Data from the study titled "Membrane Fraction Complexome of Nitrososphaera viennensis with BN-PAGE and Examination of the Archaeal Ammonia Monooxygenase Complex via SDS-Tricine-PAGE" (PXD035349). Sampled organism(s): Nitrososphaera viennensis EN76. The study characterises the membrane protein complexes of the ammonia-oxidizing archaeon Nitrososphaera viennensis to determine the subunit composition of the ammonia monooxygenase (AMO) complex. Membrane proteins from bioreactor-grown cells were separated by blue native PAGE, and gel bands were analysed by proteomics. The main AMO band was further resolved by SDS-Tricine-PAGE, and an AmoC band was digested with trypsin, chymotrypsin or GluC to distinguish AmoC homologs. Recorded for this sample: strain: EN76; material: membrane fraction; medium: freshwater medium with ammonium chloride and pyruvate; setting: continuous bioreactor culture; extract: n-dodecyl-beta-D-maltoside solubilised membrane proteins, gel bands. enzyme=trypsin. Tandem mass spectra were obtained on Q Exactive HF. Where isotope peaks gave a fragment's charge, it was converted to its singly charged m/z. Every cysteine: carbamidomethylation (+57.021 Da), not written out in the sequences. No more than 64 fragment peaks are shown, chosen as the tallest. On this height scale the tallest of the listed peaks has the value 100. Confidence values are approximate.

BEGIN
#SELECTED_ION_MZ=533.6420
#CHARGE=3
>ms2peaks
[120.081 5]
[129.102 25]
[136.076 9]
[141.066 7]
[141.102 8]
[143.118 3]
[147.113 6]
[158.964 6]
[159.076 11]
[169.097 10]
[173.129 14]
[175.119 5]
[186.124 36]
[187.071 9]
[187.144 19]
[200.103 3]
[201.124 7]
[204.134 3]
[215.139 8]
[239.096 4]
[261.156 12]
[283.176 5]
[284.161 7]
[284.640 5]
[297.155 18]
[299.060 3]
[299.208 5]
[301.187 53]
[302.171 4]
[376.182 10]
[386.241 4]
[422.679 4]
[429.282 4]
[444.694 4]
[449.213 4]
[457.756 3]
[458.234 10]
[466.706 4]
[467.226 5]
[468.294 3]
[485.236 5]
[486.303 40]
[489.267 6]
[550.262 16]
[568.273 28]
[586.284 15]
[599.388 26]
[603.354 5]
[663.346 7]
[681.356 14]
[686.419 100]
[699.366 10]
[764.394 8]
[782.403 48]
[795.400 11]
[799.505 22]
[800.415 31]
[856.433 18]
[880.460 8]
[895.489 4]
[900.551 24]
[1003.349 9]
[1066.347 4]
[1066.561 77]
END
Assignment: PAQTSTITISIGKPGK
ID confidence: high
PTMs: none | Chemical formula: C70H123N19O23 | Calculated monoisotopic mass: 1597.9039 Da | Share of listed intensity explained: 68% | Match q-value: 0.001 | Order not shown by the fragments: P1-A2, T4-S5
Peak identities:
* 686.419 = y7
* 301.187 = y3
* 782.403 = b8-H2O
* 486.303 = y5
* 186.124 = y2-H2O
* 800.415 = b8
* 568.273 = b6-H2O
* 599.388 = y6
* 129.102 = y1-H2O
* 900.551 = y9
* 799.505 = y8
* 187.144 = internal-TI-CO
* 297.155 = b3
* 586.284 = b6
* 173.129 = internal-IS-CO
* 681.356 = b7-H2O
* 699.366 = b7
* 169.097 = b2
* 141.102 = a2
* 215.139 = internal-TI
* 201.124 = internal-IS
* 284.161 = y3-NH3
* 147.113 = y1
* 485.236 = b5
* 467.226 = b5-H2O
* 283.176 = y3-H2O
* 299.208 = internal-IGK
* 302.171 = internal-STI
* 386.241 = internal-SIGK
* 429.282 = y4
* 895.489 = b9-H2O
* 200.103 = internal-AQ
* 204.134 = y2